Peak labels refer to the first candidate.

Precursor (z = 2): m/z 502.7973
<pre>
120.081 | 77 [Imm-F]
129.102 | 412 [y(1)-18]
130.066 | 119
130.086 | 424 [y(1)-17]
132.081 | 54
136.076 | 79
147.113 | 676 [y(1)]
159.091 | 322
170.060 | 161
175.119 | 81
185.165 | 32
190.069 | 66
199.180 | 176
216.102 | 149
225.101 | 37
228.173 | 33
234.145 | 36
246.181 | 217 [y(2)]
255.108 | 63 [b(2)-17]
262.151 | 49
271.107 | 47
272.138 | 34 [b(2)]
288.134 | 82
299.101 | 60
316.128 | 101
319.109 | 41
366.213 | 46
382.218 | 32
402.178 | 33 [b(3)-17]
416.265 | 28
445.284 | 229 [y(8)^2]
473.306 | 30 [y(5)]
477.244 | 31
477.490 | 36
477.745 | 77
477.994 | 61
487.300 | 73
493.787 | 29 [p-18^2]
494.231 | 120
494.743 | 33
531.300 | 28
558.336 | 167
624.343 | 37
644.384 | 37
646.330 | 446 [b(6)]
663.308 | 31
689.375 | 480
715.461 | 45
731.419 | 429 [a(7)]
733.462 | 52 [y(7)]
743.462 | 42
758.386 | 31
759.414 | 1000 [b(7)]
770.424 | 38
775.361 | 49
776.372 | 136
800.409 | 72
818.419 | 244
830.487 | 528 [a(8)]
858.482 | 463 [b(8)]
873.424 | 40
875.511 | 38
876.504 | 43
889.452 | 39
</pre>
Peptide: DRFLGGLVK
Confidence: 99%
Modifications: none
Calculated mass: 1003.5815 Da
Precursor mass error: -1.4 ppm
Intensity explained: 57%
Backbone bonds with an ion: 6 of 8
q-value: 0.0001
Precursor neutral mass: 1003.580 Da
Another precursor seems to contribute: WEMAAQLR, charge 2, m/z 502.75; its peaks: y(1) 175.12, b(2) 316.13, y(4) 487.30, y(5) 558.34, y(6) 689.38, y(7) 818.42

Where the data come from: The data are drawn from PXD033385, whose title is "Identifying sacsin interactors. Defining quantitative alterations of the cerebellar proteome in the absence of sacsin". The study covers Homo sapiens and Mus musculus. The proteins were cleaved with trypsin. Fragmented by HCD.